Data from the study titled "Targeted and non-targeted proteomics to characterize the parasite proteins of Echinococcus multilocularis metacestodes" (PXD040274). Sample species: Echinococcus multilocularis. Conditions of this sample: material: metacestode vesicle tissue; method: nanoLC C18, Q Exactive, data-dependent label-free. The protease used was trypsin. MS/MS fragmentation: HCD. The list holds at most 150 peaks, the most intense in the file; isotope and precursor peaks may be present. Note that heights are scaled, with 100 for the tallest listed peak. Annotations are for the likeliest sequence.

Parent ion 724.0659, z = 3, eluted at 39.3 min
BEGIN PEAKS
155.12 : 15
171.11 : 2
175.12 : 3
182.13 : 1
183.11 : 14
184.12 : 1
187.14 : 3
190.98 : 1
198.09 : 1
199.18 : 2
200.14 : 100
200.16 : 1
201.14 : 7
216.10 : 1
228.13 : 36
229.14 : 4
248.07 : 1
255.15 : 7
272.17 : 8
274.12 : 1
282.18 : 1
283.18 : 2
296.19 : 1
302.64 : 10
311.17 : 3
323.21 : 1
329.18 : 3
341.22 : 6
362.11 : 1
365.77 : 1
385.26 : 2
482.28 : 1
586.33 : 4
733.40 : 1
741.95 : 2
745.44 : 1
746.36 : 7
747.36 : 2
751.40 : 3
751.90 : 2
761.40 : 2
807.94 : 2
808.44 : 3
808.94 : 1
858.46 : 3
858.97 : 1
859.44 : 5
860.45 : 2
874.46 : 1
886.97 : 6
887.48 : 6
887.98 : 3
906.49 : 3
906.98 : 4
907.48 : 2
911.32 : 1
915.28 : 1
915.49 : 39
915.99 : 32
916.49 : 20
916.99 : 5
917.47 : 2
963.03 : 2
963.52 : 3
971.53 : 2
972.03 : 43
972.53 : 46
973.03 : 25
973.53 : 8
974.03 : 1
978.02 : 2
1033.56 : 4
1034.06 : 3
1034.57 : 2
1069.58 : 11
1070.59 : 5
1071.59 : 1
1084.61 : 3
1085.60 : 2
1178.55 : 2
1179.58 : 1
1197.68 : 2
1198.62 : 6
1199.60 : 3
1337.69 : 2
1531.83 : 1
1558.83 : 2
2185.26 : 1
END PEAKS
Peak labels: internal-IG 171.11, y1 175.12, internal-GGT-H2O 198.09, a2 200.14, a2 13C 201.14, internal-GGT 216.10, b2 228.13, b2 13C 229.14, internal-C[Carbamidomethyl]S 248.07, y2-NH3 255.15, y2 272.17, internal-IC[Carbamidomethyl] 274.12, b3-H2O 323.21, internal-IGGT 329.18, b3 341.22, internal-C[Carbamidomethyl]SN 362.11, y3 385.26, y4-NH3 482.28, y5 586.33, y6 746.36, y6 13C 747.36, y12²⁺ 751.40, y12²⁺ 13C 751.90, y13²⁺ 807.94, y13²⁺ 13C 808.44, y13²⁺ 13C2 808.94, y14²⁺ 858.46, y14²⁺ 13C 858.97, y7 859.44, y7 13C 860.45, y15²⁺ 886.97, y15²⁺ 13C 887.48, y15²⁺ 13C2 887.98, y16-H2O²⁺ 906.49, y16-NH3²⁺ 906.98, y16-NH3²⁺ 13C 907.48, y16²⁺ 915.49, y16²⁺ 13C 915.99, y16²⁺ 13C2 916.49, y16²⁺ 13C3 916.99, y17-H2O²⁺ 963.03, y17-NH3²⁺ 963.52, y17²⁺ 972.03, y17²⁺ 13C 972.53, y17²⁺ 13C2 973.03, y17²⁺ 13C3 973.53, y9 1069.58, y9 13C 1070.59, y9 13C2 1071.59, y10 1198.62, y11-NH3 1337.69
Candidates, best first:
#1 NIIGGTIFREPIIC[Carbamidomethyl]SNIPR [0.99]
PTMs: carbamidomethylation on C14
Elemental formula: C96H160N28O27S
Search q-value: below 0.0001
Neutral mass: 2169.176 Da